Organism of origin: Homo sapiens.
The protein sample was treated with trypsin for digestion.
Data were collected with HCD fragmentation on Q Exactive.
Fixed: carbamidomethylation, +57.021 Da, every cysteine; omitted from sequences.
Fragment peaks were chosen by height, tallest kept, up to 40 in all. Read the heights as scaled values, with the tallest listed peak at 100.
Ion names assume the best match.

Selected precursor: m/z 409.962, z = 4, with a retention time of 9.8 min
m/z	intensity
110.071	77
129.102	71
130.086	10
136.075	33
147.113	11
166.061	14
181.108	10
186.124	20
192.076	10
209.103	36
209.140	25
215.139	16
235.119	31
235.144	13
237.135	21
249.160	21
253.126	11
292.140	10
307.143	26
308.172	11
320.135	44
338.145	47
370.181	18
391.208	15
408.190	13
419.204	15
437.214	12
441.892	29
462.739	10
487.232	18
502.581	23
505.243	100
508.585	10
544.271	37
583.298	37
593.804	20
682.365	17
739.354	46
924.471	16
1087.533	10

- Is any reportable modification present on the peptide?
  No reportable modification.

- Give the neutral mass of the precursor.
  The neutral mass is 1635.819 Da, from (m/z − 1.00728) × 4.

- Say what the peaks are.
  y1+	147.113
y2+	307.143
y3+	408.190
y4+	505.243
y4++	253.126
y6+	739.354
y6++	370.181
y8+	924.471
y8++	462.739
y9+	1087.533
y9++	544.271
y10++	593.804
y11+++	441.892
y13+++	508.585
y1-H2O+	129.102
y1-NH3+	130.086
y4-H2O+	487.232
a2+	215.139
int. AH-CO	181.108
int. GK	186.124
int. AH	209.103
int. HV-CO	209.140
int. PH	235.119
int. HV	237.135
int. AHV	308.172
int. EAH-H2O	320.135
int. EAH	338.145
int. EAHV	437.214
imm(H)	110.071
imm(Y)	136.075

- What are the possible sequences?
  1. IEAHVYGKPHPTCK - 0.99

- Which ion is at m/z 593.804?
  The m/z 593.804 peak is y10++, meaning the last 10 residues (VYGKPHPTCK), charge 2+.

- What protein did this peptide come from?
  Titin (TTN, Q8WZ42), residues 19845 to 19858.

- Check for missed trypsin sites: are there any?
  There are none.

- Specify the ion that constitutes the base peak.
  That's y4+ at m/z 505.243, in other words the last 4 residues (PTCK), charge 1+.